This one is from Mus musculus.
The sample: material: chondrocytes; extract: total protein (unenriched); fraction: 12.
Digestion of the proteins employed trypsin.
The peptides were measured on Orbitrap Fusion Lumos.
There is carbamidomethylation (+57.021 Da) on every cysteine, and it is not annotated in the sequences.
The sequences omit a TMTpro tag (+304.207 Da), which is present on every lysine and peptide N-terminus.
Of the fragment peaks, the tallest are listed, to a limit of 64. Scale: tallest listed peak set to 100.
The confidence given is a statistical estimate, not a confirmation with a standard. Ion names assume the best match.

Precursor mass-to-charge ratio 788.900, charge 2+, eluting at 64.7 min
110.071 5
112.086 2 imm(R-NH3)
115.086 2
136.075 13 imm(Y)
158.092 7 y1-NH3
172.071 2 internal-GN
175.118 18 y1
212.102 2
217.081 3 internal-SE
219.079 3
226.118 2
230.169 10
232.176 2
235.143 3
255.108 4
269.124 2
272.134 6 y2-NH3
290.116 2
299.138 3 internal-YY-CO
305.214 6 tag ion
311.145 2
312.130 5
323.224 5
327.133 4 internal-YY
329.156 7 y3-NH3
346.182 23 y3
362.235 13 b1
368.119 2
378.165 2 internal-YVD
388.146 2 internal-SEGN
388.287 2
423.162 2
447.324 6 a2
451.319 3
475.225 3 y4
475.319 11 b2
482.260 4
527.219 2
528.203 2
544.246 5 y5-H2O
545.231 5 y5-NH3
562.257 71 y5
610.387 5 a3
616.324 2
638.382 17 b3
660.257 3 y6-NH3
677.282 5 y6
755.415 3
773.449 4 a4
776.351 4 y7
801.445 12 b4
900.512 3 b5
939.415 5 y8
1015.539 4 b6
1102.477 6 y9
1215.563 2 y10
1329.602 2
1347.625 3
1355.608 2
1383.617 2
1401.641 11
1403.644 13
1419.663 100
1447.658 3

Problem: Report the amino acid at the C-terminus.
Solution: Residue: arginine (R).

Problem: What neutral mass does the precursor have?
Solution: Computed: 1575.785 Da. Method: (m/z − 1.00728) × 2.

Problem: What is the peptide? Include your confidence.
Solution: GLYYVDSEGNR (confidence 99%)

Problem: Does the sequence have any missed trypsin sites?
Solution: Missed cleavages: none.

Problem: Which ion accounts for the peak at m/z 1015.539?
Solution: At m/z 1015.539 the ion is b6, which denotes the first 6 residues (GLYYVD), charge 1+.